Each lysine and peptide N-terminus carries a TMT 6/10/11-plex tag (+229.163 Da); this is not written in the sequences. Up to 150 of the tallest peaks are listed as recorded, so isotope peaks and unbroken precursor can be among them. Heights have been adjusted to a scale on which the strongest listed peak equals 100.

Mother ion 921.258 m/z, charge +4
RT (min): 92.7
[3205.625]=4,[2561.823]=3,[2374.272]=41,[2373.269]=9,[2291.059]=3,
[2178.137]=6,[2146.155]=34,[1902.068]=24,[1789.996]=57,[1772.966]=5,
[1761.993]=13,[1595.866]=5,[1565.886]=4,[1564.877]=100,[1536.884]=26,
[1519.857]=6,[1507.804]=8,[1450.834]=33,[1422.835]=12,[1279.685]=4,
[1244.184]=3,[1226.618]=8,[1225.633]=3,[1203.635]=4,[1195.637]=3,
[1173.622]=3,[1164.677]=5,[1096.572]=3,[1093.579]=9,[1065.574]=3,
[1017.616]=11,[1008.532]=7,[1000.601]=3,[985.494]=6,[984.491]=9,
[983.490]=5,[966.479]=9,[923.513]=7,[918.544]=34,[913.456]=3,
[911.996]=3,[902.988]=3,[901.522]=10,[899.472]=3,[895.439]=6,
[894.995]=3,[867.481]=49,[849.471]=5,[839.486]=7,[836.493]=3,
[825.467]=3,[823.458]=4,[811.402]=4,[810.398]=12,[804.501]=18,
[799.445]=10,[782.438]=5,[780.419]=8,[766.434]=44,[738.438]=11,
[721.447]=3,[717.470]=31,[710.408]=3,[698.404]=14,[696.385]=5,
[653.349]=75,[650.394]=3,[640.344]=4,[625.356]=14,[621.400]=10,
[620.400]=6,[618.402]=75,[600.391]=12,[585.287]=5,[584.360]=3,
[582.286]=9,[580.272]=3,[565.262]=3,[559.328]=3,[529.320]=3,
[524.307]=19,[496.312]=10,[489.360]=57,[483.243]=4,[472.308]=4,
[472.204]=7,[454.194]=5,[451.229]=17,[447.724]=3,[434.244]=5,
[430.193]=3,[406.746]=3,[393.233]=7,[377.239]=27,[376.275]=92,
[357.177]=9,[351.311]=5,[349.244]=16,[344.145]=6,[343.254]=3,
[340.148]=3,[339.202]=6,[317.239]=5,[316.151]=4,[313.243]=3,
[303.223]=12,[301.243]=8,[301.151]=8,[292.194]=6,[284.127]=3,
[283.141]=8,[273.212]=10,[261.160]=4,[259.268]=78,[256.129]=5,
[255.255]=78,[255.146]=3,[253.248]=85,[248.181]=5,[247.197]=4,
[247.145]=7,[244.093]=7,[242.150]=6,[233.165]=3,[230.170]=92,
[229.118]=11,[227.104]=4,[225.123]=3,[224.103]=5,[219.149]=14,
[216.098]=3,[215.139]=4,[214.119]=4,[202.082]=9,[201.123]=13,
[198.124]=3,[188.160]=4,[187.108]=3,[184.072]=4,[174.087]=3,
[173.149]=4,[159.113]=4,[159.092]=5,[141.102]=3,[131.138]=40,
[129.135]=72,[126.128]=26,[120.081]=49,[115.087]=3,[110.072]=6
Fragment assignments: no assignments
Rank 1: no confident match
Neutral mass: 3681.003 Da

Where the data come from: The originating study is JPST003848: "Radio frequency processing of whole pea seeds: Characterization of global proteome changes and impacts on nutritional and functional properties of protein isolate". This sample is of Lathyrus oleraceus subsp. oleraceus origin. Conditions of this sample: material: seed protein isolate. Peptides were produced with trypsin as the protease. Which instrument? Q Exactive.